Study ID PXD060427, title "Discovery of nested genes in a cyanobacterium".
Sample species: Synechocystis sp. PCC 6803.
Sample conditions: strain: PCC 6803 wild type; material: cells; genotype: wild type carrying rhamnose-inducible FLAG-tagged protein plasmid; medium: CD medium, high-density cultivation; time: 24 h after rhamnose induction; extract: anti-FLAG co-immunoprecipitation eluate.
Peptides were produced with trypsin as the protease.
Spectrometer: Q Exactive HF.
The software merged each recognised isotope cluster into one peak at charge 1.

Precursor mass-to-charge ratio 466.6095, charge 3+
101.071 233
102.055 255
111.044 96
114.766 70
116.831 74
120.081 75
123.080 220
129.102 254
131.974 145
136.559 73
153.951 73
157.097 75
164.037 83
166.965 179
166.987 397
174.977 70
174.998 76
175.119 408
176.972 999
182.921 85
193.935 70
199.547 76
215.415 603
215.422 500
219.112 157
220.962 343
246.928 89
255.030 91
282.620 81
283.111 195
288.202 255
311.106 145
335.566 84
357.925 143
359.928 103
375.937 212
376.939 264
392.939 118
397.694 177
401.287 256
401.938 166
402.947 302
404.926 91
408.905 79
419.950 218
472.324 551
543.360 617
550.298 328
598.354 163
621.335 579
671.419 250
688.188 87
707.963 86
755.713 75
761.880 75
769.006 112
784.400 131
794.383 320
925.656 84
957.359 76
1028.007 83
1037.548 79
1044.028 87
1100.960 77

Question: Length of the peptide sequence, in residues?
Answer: Its length is 13 residues.

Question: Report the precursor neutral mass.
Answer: 1396.807 Da, i.e. (m/z − 1.00728) × 3.

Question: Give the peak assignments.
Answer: 175.12 = y1 +R, 288.20 = y2 +L, 401.29 = y3 +I, 472.32 = y4 +A, 543.36 = y5 +A, 671.42 = y6 +Q, 598.35 = b6, 101.07 = Q immonium, 102.06 = E immonium

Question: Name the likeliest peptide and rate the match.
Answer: LKGDIAEQAAILR, almost certain, 99%